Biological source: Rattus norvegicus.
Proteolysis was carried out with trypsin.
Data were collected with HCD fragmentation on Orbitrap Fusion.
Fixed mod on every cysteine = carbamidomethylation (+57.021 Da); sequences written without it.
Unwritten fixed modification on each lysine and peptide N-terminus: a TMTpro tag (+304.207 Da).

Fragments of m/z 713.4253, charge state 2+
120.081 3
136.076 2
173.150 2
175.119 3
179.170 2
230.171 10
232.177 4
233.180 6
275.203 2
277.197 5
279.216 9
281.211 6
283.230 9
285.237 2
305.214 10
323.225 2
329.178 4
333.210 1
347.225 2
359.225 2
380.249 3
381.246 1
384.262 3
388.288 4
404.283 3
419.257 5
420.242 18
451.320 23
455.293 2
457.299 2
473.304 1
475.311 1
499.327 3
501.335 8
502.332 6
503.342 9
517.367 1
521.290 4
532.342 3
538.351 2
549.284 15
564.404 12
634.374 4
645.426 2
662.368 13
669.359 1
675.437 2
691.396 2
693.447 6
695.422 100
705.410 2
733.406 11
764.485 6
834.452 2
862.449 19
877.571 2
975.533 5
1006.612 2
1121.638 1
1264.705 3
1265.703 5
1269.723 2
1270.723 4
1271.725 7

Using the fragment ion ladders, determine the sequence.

The neutral mass calculated from the precursor m/z 713.4253 and charge 2+ is 1424.836 Da.

We read the y series from the C-terminus, starting from water plus a proton (19.018):
y1 451.320: +432.302 = K(+304.21)
y2 564.404: +113.084 = L/I
y3 693.447: +129.043 = E
y4 764.485: +71.038 = A
y5 877.571: +113.086 = L/I
y6 1006.612: +129.041 = E
The last y ion falls 419.23 short of MH+, which corresponds to D with the terminal +304.21

b fragments, read from the N-terminus, starting with one proton (1.007):
b1 420.242: +419.235 = D with the terminal +304.21
b2 549.284: +129.042 = E
b3 662.368: +113.084 = L/I
b4 733.406: +71.038 = A
b5 862.449: +129.043 = E
b6 975.533: +113.084 = L/I
Subtract the last b ion from the whole peptide (MH+, less water): 432.30 = K(+304.21)

Matched peptide: DELAELK. Calculated mass: 1424.837 Da. The masses do not tell L from I, so that choice is not read from the ladders.

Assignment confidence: confident
Peak identities: whole tag (305.214); b1 (420.242); y1 (451.320); a2 (521.290); b2 (549.284); y2 (564.404); a3 (634.374); b3 (662.368); y3-H2O (675.437); y3 (693.447); a4 (705.410); b4 (733.406); y4 (764.485); a5 (834.452); b5 (862.449); y5 (877.571); b6 (975.533); y6 (1006.612)